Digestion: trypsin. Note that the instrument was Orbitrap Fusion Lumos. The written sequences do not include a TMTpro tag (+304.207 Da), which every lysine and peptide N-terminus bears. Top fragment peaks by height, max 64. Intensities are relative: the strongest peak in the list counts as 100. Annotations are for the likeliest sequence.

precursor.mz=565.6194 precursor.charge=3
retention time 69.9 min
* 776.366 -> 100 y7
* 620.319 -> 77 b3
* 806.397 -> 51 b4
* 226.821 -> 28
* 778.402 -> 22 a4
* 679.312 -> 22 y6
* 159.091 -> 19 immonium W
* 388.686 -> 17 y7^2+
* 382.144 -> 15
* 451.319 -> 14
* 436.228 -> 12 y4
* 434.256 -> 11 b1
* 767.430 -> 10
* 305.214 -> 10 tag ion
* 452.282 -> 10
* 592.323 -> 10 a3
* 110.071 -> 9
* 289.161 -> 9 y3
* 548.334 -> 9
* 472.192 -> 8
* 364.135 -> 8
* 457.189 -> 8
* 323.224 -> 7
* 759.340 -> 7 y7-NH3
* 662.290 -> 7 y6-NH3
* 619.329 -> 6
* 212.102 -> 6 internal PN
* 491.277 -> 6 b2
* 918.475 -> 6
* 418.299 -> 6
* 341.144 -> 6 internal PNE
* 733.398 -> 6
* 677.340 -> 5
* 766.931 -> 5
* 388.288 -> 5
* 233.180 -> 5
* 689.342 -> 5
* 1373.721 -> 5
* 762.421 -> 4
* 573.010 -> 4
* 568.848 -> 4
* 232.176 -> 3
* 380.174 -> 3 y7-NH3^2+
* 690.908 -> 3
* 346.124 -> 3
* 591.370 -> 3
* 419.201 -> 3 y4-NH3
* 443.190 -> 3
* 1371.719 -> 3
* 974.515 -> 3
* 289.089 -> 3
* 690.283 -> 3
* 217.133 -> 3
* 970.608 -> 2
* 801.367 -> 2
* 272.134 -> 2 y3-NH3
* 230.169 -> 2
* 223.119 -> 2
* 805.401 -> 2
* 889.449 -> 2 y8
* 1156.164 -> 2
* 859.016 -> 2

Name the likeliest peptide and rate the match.
EGEWIPNEFGGR
Confidence: 99%

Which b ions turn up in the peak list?
b1, b2, b3 and b4.